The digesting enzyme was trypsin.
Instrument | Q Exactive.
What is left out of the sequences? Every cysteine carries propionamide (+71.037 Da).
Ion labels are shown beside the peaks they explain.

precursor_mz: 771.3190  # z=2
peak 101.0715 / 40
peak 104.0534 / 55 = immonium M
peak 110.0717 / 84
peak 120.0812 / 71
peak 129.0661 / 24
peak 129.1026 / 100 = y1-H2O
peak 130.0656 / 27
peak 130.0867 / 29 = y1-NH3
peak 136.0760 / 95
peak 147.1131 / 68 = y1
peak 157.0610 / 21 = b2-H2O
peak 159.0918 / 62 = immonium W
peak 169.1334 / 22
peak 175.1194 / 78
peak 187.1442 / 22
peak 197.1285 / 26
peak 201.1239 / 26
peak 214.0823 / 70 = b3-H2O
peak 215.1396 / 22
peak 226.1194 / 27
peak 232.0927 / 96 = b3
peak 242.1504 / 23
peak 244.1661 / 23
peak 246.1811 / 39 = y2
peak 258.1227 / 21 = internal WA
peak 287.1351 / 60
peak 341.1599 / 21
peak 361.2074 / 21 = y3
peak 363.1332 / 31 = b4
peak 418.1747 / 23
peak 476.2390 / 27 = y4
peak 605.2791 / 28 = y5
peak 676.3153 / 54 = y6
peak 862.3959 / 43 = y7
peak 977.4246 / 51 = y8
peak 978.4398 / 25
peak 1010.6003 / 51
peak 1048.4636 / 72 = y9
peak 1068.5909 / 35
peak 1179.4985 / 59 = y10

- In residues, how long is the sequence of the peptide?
  Its length is 14 residues.

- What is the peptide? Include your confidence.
    SSGMMADWAEDDVK - 0.99

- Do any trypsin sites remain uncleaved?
  None present.

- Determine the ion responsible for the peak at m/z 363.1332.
  The ion b4 gives the peak at m/z 363.1332; it corresponds to the first 4 residues (SSGM), charge 1+.